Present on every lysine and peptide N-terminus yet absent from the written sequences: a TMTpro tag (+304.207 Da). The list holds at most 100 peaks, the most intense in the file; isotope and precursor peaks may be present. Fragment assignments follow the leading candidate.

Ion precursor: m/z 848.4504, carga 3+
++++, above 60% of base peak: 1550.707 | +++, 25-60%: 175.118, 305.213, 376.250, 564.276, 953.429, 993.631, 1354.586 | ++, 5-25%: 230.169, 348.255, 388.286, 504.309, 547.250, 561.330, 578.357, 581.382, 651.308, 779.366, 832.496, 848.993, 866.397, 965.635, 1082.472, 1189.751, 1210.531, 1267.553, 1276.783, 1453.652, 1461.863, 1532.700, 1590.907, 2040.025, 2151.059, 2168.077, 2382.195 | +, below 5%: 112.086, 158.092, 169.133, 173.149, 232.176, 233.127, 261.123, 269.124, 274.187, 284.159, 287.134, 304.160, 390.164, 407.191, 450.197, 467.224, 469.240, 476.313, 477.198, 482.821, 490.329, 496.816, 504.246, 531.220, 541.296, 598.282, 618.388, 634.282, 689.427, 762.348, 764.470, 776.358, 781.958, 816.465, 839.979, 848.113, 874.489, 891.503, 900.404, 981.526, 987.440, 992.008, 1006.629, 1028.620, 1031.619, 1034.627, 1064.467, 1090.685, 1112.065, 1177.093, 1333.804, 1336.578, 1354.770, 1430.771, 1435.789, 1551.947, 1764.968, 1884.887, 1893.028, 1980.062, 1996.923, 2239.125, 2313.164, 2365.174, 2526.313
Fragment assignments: 112.086 immonium R-NH3, 158.092 y1-NH3, 175.118 y1, 233.127 int(PY-CO), 261.123 int(PY), 284.159 int(PVS), 287.134 y2-NH3, 304.160 y2, 305.213 cleaved tag, 348.255 a1, 376.250 b1, 390.164 int(PYE), 450.197 y3-NH3, 467.224 y3, 469.240 int(PVSGQ), 476.313 a2, 477.198 int(SPYE), 490.329 int(GK), 504.309 b2, 547.250 y4-NH3, 561.330 b3, 564.276 y4, 598.282 int(PVSGQE), 618.388 int(QGK), 634.282 y11++, 651.308 y5, 779.366 y6, 866.397 y7, 953.429 y8, 965.635 a4, 981.526 b14-H2O++, 992.008 y15++, 993.631 b4, 1064.467 y9-H2O, 1082.472 y9, 1090.685 b5, 1189.751 b6, 1210.531 y10, 1267.553 y11, 1276.783 b7, 1333.804 b8, 1336.578 y12-H2O, 1354.586 y12, 1453.652 y13, 1461.863 b9, 1532.700 y14-H2O, 1550.707 y14, 1590.907 b10, 1764.968 b12, 1893.028 b13, 1980.062 b14, 2040.025 y16, 2151.059 y17-NH3, 2168.077 y17
Best match: AQGKPVSGQESSQSPYER (very high, 99%)
Modifications: only the fixed ones
Monoisotopic mass: 2542.3273 Da
Bond coverage: 17 of 17
Source protein: Protein transport protein Sec31A (Sec31a, Q3UPL0)
Protein positions: 788-805
Protein's organism: Mus musculus
Measured neutral mass: 2542.329 Da

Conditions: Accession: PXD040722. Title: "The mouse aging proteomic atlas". The sample analysed here came from Mus musculus. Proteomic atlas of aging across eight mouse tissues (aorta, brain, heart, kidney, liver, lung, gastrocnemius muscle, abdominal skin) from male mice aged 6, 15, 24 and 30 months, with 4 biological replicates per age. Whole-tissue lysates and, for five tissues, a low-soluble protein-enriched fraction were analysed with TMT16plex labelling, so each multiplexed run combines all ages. Recorded for this sample: strain: C57BL/6J; genotype: wild type; mixed in run: ages 6, 15, 24 and 30 months. Peptides were generated by digestion with trypsin. Instrument: Orbitrap Fusion Lumos.